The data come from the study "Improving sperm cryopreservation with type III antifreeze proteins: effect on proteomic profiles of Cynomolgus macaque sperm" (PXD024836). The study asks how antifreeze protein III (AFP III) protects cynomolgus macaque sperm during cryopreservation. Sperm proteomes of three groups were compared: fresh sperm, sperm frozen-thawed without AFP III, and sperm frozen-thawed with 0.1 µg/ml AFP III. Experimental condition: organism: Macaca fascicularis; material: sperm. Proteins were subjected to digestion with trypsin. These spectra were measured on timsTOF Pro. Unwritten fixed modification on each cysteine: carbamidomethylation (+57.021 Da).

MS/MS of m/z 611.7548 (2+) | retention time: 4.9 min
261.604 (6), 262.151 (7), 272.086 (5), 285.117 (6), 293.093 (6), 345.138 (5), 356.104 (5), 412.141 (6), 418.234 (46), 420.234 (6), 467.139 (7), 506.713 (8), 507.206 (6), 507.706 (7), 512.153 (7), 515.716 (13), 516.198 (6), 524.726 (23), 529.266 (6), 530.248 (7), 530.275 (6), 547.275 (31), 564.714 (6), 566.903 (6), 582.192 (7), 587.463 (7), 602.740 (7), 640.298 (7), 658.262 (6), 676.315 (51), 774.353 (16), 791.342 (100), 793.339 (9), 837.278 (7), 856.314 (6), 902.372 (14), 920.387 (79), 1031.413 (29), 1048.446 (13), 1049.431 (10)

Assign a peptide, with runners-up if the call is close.
SSQEDEEGVSR (very high, 99%)

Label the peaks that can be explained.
{"262.151": "y(2)", "285.117": "b(3)-H2O", "345.138": "internal SQE", "418.234": "y(4)", "515.716": "y(9)-H2O^2", "524.726": "y(9)^2", "529.266": "y(5)-H2O", "530.248": "y(5)-NH3", "547.275": "y(5)", "602.740": "precursor-H2O^2", "676.315": "y(6)", "791.342": "y(7)", "902.372": "y(8)-H2O", "920.387": "y(8)", "1031.413": "y(9)-NH3", "1048.446": "y(9)"}

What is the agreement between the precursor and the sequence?
That is an error of -13.0 ppm, since the calculated m/z is 611.7627.

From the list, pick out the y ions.
y2, y4, y5, y6, y7, y8 and y9.

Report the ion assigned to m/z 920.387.
m/z 920.387 is labelled y(8), which refers to the last 8 residues (EDEEGVSR), charge 1+.